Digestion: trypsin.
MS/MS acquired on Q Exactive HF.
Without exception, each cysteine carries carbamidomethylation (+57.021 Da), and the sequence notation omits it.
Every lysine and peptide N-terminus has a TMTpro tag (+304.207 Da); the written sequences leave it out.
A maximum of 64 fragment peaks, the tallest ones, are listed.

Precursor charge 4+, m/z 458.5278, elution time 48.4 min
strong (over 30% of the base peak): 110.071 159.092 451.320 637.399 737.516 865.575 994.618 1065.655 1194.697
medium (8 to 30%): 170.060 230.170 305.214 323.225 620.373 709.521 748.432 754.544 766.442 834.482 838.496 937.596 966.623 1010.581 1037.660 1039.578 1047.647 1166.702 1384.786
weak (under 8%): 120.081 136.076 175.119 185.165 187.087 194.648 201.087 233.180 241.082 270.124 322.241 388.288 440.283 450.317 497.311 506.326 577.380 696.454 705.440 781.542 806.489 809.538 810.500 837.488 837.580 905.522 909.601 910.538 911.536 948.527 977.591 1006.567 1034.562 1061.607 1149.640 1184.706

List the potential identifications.
KQEAEWK
P(correct): 0.99
Alternative assignments: none

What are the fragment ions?
451.32  y1
994.62  b3
159.09  imm(W)
865.58  b2
737.52  b1
1194.70  b5
1065.66  b4
637.40  y2
620.37  y2-NH3
966.62  a3
1166.70  a5
1037.66  a4
305.21  whole tag
766.44  y3
1047.65  b4-H2O
709.52  a1
748.43  y3-H2O
837.58  a2
201.09  int(EA)
977.59  b3-NH3

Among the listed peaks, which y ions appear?
y1, y2 and y3.